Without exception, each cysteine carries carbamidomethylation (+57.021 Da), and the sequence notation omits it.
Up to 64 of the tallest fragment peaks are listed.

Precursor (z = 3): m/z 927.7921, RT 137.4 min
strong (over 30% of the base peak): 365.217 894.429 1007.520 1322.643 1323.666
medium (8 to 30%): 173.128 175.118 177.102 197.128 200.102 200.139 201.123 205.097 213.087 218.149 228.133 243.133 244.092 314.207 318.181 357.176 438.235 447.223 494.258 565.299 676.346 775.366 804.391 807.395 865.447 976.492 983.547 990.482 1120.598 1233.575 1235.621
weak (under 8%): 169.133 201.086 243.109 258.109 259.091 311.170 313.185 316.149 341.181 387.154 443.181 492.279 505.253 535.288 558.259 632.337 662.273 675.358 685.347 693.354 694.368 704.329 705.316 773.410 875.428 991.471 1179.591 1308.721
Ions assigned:
218.149: y2+ +AK
365.217: y3+ +F
494.258: y4+ +E
565.299: y5+ +A
693.354: y6+ +Q
807.395: y7+ +N
894.429: y8+ +S
1007.520: y9+ +L
1120.598: y10+ +I
1235.621: y11+ +D
1322.643: y12+ +S
205.097: b2+ +GF
318.181: b3+ +I
447.223: b4+ +E
704.329: b6+ +EQ
775.366: b7+ +A
200.139: y2-H2O+
201.123: y2-NH3+
990.482: y9-NH3+
558.259: b5-H2O+
177.102: a2+
200.102: internal QA
201.086: internal AE
228.133: internal NL
243.109: internal NQ
243.133: internal IE
244.092: internal EN
258.109: internal EQ
259.091: internal EE
314.207: internal ILS
316.149: internal LSD
357.176: internal LEN
Best hit: GFIEEQAGGTLENLSDILSNQAEFAK 0.99
Modifications: none | Formula: C121H189N31O44 | Monoisotopic mass: 2780.3505 Da | Error: +1.4 ppm | Intensity explained: 67% | Source protein: Cobaltochelatase subunit CobT (SPO2855, Q5LPJ3) | Protein positions: 172-197 | Taxon: Ruegeria pomeroyi | Order not shown by the fragments: G1-F2, E5-Q6, G8-L14, A25-K26

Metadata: The study's record names Alteromonas macleodii and Ruegeria pomeroyi DSS-3. The sample: strain: DSS-3; material: cells; medium: acetate. Proteins were digested with trypsin. Tandem mass spectra were obtained on Orbitrap Fusion.